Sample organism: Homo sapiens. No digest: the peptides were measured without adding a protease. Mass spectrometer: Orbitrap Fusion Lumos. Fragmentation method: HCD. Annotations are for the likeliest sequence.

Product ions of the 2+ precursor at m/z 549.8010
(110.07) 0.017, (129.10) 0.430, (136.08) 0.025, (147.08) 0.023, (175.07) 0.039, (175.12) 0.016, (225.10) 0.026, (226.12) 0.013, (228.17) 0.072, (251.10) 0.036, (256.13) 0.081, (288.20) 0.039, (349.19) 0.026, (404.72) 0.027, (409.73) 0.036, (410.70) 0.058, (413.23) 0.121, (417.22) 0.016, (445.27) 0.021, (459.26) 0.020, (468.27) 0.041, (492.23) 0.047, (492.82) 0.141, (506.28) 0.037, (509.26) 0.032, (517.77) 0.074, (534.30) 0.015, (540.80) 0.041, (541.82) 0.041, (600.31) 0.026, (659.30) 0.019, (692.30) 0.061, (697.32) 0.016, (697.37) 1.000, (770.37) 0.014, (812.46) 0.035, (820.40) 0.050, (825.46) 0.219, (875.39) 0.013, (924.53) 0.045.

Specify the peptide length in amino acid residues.
Residue count: 9.

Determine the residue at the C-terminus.
Y (tyrosine).

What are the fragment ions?
600.31 is y4; 697.37 is y5; 349.19 is y5^2; 825.46 is y6; 413.23 is y6^2; 924.53 is y7; 506.28 is y8^2; 175.07 is b2; 409.73 is b7^2; 459.26 is b8^2; 404.72 is y6-NH3^2; 256.13 is b3-H2O; 147.08 is a2; 540.80 is precursor-H2O^2; 228.17 is internal-VK; 417.22 is internal-PYR; 136.08 is Y immonium

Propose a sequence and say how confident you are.
- SSVKPYRVY, 0.99